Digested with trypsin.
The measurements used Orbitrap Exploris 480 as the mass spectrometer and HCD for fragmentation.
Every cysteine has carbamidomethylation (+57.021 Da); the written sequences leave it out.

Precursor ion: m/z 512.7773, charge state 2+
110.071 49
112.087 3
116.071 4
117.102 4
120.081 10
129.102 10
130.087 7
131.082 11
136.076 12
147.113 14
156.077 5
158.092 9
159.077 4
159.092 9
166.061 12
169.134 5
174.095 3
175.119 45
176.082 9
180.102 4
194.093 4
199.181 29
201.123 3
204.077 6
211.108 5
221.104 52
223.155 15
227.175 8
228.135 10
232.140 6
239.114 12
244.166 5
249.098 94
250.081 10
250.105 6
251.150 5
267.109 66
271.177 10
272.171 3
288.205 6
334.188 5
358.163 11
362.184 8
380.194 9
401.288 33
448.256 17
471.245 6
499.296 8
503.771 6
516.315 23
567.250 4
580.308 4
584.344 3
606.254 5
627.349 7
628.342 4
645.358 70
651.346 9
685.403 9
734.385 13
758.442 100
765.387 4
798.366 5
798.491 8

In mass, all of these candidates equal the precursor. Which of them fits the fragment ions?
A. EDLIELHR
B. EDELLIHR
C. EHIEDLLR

EHIEDLLR, labeled C.

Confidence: 0.99
Labelled peaks: 110.071: Imm-H, 112.087: Imm-R-NH3, 158.092: y1-NH3, 175.119: y1, 199.181: internal-LL-CO, 223.155: internal-HI-CO, 227.175: internal-LL, 239.114: a2, 249.098: b2-H2O, 251.150: internal-HI, 267.109: b2, 271.177: y2-NH3, 288.205: y2, 358.163: internal-IED, 362.184: b3-H2O, 380.194: b3, 401.288: y3, 448.256: y7 2+, 471.245: internal-IEDL, 503.771: p-H2O 2+, 516.315: y4, 606.254: b5-H2O, 627.349: y5-H2O, 645.358: y5, 758.442: y6